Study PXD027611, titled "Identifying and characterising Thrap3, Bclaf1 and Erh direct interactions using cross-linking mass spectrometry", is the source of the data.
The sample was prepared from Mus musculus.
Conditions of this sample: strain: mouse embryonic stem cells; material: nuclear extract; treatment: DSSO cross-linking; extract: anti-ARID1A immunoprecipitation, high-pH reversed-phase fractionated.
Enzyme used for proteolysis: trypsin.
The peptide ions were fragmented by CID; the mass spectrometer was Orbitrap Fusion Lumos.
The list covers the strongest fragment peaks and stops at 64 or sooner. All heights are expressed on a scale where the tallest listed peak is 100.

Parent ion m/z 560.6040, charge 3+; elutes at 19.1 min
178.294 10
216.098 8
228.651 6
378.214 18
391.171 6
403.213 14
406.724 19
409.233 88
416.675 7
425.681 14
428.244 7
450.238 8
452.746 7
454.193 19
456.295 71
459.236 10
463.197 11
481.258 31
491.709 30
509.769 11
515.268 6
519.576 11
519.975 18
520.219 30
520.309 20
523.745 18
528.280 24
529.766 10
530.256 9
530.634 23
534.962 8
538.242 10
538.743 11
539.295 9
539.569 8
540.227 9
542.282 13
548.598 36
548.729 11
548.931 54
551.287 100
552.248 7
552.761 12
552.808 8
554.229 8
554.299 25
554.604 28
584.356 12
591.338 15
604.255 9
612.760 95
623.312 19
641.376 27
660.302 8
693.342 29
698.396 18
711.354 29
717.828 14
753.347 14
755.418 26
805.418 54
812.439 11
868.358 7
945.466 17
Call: HAPM(+15.99)SPGSSGGGGQPLAR - 0.90
Calculated monoisotopic mass: 1678.7846 Da
Intensity explained: 38%
Bonds covered: 10 of 17
Species: Mus musculus
Cleavage: one end was not made by the enzyme
Peak identities: 612.760 -> b14^2 | 456.295 -> y4 | 491.709 -> b11^2 | 520.219 -> b12^2 | 554.604 -> precursor-18^3 | 641.376 -> y6 | 755.418 -> y8 | 454.193 -> b10-18^2 | 406.724 -> y9^2 | 698.396 -> y7 | 378.214 -> y8^2 | 717.828 -> b16^2 | 753.347 -> b17^2 | 425.681 -> b9-18^2 | 584.356 -> y5 | 463.197 -> b10^2 | 548.729 -> b13^2 | 812.439 -> y9 | 540.227 -> b5 | 450.238 -> y10^2 | 868.358 -> b9 | 391.171 -> b8^2 | 228.651 -> y4^2